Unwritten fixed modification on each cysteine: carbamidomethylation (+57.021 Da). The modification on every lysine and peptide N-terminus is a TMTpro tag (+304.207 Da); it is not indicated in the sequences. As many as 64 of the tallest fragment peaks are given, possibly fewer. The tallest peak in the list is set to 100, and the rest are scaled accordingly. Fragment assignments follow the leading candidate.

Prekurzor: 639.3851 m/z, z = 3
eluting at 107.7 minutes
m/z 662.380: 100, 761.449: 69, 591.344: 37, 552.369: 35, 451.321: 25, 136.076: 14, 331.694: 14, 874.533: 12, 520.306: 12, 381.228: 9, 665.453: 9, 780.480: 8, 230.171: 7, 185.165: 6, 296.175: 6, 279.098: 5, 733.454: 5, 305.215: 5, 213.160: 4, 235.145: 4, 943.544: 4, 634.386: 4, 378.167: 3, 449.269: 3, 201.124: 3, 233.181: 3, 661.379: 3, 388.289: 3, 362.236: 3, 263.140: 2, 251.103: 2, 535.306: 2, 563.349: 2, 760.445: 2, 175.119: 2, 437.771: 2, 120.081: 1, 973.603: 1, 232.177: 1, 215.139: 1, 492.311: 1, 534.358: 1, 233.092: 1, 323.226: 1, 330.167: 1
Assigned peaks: 451.321 y1+, 552.369 y2+, 665.453 y3+, 780.480 y4+, 943.544 y5+, 362.236 b1+, 449.269 b2+, 520.306 b3+, 591.344 b4+, 662.380 b5+, 761.449 b6+, 874.533 b7+, 973.603 b8+, 534.358 y2-H2O+, 492.311 a3+, 563.349 a4+, 634.386 a5+, 733.454 a6+, 185.165 internal-VI-CO, 213.160 internal-VI, 215.139 internal-IT, 235.145 internal-VY-CO, 251.103 internal-YD-CO, 263.140 internal-VY, 279.098 internal-YD, 330.167 internal-DIT, 378.167 internal-VYD, 136.076 imm Y, 305.215 tag ion
Call: GSAAAVIVYDITK
Estimated confidence: very strong, 99%
Mods: only the fixed ones
Mass error: +3.1 ppm
Share of listed intensity explained: 87%
Bond coverage: 12 of 12
From protein: Ras-related protein Rab-31 (Rab31, Q6GQP4)
Taxon: Rattus norvegicus
Measured neutral mass: 1915.133 Da

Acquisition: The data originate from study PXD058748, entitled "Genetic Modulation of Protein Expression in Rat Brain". Taxonomy: Rattus norvegicus. Experimental condition: material: whole brain. enzyme=trypsin. The mass spectrometer used was Orbitrap Fusion, with HCD as the fragmentation method.